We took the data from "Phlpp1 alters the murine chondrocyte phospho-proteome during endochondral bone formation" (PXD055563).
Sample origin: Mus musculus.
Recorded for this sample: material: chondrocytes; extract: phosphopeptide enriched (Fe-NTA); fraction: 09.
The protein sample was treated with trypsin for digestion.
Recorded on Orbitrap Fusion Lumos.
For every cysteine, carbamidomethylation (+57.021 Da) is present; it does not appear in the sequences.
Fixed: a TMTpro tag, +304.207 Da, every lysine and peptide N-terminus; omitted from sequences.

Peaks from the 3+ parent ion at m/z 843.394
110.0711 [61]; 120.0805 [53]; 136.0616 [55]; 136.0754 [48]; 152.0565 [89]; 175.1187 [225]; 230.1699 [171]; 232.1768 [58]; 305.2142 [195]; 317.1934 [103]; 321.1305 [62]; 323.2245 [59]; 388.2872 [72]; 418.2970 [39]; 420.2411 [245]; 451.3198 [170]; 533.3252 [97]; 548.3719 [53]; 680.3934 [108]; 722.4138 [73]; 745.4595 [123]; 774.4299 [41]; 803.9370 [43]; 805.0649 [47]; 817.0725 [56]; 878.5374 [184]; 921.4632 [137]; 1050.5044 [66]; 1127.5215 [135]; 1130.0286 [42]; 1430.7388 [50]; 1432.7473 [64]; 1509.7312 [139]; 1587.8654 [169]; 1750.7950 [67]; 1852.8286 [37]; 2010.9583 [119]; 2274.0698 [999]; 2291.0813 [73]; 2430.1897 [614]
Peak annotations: y1 175.12; y3 317.19; y5 878.54; y10 1509.73; b1 420.24; b2 533.33; b3 680.39; y13-H3PO4 1750.80; y15-H3PO4 2010.96; b6-H3PO4 921.46; b7-H3PO4 1050.50; Imm-F 120.08; intact tag 305.21
Candidate peptides: {"DLFGS[Phospho]DEEEEDKEAAR": "firm, 99%"}
Mods: phosphorylation on S5
Formula: C91[13C]14H165N22[15N]4O43P
Monoisotopic mass: 2527.1613 Da
Protein match: Elongation factor 1-delta (Eef1d, P57776)
Species: Mus musculus
Observed mass: 2527.160 Da
Order taken from the database: G4-D6, E7-D11, K12-E13